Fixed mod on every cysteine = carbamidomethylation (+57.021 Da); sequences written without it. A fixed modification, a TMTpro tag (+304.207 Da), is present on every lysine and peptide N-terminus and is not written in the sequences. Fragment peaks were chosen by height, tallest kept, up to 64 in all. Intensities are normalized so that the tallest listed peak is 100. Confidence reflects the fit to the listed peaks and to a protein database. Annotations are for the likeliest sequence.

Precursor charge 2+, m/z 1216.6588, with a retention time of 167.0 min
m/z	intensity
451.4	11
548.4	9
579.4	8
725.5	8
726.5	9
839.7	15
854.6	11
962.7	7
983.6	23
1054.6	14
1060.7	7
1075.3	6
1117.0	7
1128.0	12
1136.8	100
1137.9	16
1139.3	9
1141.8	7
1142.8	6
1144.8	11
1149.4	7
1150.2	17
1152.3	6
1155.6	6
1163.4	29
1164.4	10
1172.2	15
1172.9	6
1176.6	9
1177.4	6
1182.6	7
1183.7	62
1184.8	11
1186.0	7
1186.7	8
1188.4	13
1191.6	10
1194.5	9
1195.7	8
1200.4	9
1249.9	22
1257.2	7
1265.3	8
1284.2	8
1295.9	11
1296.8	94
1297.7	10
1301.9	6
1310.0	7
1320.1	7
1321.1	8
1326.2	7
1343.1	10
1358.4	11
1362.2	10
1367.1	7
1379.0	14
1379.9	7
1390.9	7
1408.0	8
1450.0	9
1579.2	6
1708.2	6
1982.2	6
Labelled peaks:
451.4: y(1) +K
579.4: y(2) +Q
726.5: y(3) +F
839.7: y(4) +L
1136.8: y(7) +PAE
1249.9: y(8) +L
1379.0: y(9) +E
1450.0: y(10) +A
725.5: b(3) +SFW
854.6: b(4) +E
983.6: b(5) +E
1054.6: b(6) +A
1183.7: b(7) +E
1296.8: b(8) +L
1982.2: b(14)
1155.6: a(7)
1137.9: y(7) iso1
1184.8: b(7) iso1
1297.7: b(8) iso1
1379.9: y(9) iso1
Matches:
1. SFWEEAELPAELFQK (99%)
Molecular formula: C102[13C]14H172N20[15N]4O32
Calculated monoisotopic mass: 2431.2921 Da
Error: +4.5 ppm
Explained intensity: 54%
Cleavages seen: 10 of 14
Protein: DNA replication ATP-dependent helicase/nuclease DNA2 (DNA2, P51530)
Protein positions: 14-28
Taxon: Homo sapiens
Observed mass: 2431.303 Da
Order not shown by the fragments: S1-W3, P9-E11

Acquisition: Derived from Homo sapiens. Conditions of this sample: strain: Ramos; material: cells. Protein cleavage by trypsin. Method used for fragmentation: CID. Fragments were measured at unit resolution, so match them within 0.5 m/z.